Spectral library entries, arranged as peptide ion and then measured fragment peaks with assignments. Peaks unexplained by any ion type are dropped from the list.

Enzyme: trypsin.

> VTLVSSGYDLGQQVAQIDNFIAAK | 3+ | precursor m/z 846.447
{"mz": 183.1131, "i": 0.359} [b2-H2O]
{"mz": 185.1283, "i": 0.037} [int IA]
{"mz": 185.1656, "i": 0.239} [int LV-CO]
{"mz": 186.0872, "i": 0.124} [int GQ]
{"mz": 187.1081, "i": 0.036} [int VS]
{"mz": 187.1443, "i": 0.054} [int TL-CO]
{"mz": 197.1286, "i": 0.088} [int TL-H2O]
{"mz": 200.1031, "i": 0.122} [int AQ]
{"mz": 200.1386, "i": 0.063} [y2-H2O]
{"mz": 201.1236, "i": 0.350} [b2]
{"mz": 202.0834, "i": 0.035} [int DN-CO]
{"mz": 213.1608, "i": 0.088} [int LV]
{"mz": 215.1389, "i": 0.057} [int TL]
{"mz": 218.1501, "i": 0.093} [y2]
{"mz": 228.1347, "i": 0.077} [int QV]
{"mz": 229.1174, "i": 0.057} [int DL]
{"mz": 230.0778, "i": 0.095} [int DN]
{"mz": 289.1860, "i": 0.403} [y3]
{"mz": 296.1966, "i": 1.000} [b3-H2O]
{"mz": 299.1722, "i": 0.106} [int LGQ]
{"mz": 314.1454, "i": 0.118} [int GQQ]
{"mz": 314.2066, "i": 0.251} [b3]
{"mz": 377.1442, "i": 0.109} [int DNF]
{"mz": 402.2705, "i": 0.108} [y4]
{"mz": 490.2279, "i": 0.174} [int IDNF]
{"mz": 549.3365, "i": 0.073} [y5]
{"mz": 663.3809, "i": 0.108} [y6]
{"mz": 778.4067, "i": 0.462} [y7]
{"mz": 891.4891, "i": 0.356} [y8]
{"mz": 922.4531, "i": 0.058} [b9]
{"mz": 1002.5277, "i": 0.100} [y9-NH3]
{"mz": 1019.5466, "i": 0.184} [y9]
{"mz": 1090.5961, "i": 0.602} [y10]
{"mz": 1189.6613, "i": 0.339} [y11]
Estimated probability: 0.99